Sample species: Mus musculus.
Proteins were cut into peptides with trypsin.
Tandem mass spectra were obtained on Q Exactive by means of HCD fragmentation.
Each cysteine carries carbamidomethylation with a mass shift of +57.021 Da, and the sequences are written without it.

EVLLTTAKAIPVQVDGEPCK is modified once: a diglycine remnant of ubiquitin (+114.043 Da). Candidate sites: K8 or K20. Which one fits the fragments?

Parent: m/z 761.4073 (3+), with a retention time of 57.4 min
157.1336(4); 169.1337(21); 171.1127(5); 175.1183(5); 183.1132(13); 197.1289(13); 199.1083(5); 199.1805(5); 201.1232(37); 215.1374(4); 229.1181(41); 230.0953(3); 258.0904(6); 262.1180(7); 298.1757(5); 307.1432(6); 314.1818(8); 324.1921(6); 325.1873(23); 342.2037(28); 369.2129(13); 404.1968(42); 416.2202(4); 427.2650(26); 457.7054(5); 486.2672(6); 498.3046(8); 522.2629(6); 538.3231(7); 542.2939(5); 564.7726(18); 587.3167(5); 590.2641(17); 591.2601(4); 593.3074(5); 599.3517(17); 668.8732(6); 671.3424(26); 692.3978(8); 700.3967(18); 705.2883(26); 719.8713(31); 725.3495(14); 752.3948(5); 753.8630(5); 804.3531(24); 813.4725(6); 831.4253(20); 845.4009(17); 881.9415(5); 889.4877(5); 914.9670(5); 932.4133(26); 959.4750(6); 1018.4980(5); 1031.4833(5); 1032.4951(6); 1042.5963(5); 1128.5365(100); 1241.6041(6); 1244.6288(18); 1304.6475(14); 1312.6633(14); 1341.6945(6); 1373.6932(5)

EVLLTTAK(gg)AIPVQVDGEPCK, with K8 as the site. What is seen for y3 at 404.1968, y8 at 932.4133 and y10 at 1128.5365 fits K8 and does not fit K20.

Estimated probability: 99%
Fragment ions:
- y2, 307.14
- y3, 404.20
- y5, 590.26
- y6, 705.29
- y7, 804.35
- y8, 932.41
- y9, 1031.48
- y10, 1128.54
- y10(2+), 564.77
- y12, 1312.66
- b2, 229.12
- b3, 342.20
- y8-H2O(2+), 457.71
- b3-H2O, 324.19
- b5-H2O, 538.32
- a2, 201.12
- internal PV-CO, 169.13
- internal PV, 197.13
- internal LT, 215.14
- internal PC-CO, 230.10
- internal PC, 258.09
- internal AK(gg), 314.18
- internal PVQ, 325.19
- internal K(gg)AI, 427.27
- internal TAK(gg)A, 486.27
- internal AK(gg)AI, 498.30
- y9 iso1, 1032.50